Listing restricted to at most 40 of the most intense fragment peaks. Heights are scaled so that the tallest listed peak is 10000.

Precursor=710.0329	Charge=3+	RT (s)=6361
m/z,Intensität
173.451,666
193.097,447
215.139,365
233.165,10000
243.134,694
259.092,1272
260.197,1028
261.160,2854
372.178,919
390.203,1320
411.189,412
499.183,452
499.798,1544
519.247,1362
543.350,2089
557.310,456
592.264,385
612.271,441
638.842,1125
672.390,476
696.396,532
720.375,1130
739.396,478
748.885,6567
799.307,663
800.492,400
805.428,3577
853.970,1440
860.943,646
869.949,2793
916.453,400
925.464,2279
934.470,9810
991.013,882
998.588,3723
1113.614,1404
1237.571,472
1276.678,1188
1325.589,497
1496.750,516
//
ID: FIEEIGYYDPTKEPSVIK (very high)
Modified residues: none | Chemical formula: C100H150N20O31 | Monoisotopic mass: 2127.0776 Da | Cleavages seen: 13 of 17 | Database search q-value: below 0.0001 | Protein: Small ribosomal subunit protein bS16 (rpsP, C0D9Z4) | Location: 33-50 | Taxon: [Clostridium] asparagiforme
Explained peaks: 233.17 = a2 | 934.47 = y16^2+ | 748.89 = y13^2+ | 998.59 = y9 | 805.43 = y14^2+ | 261.16 = b2 | 869.95 = y15^2+ | 925.46 = y16-H2O^2+ | 543.35 = y5 | 499.80 = y9^2+ | 1113.61 = y10 | 519.25 = b4 | 390.20 = b3 | 259.09 = int. EE | 1276.68 = y11 | 720.38 = y12^2+ | 638.84 = y11^2+ | 260.20 = y2 | 372.18 = int. IEE | 991.01 = y17^2+ | 243.13 = int. IE | 860.94 = y15-H2O^2+ | 1496.75 = y13 | 672.39 = y6 | 557.31 = y10^2+ | 499.18 = int. GYYD | 800.49 = y7 | 215.14 = y4-NH3^2+

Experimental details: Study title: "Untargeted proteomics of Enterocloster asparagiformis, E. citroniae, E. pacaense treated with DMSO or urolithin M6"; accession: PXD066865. The sample was digested using trypsin. Mass spectrometer used: Orbitrap Fusion.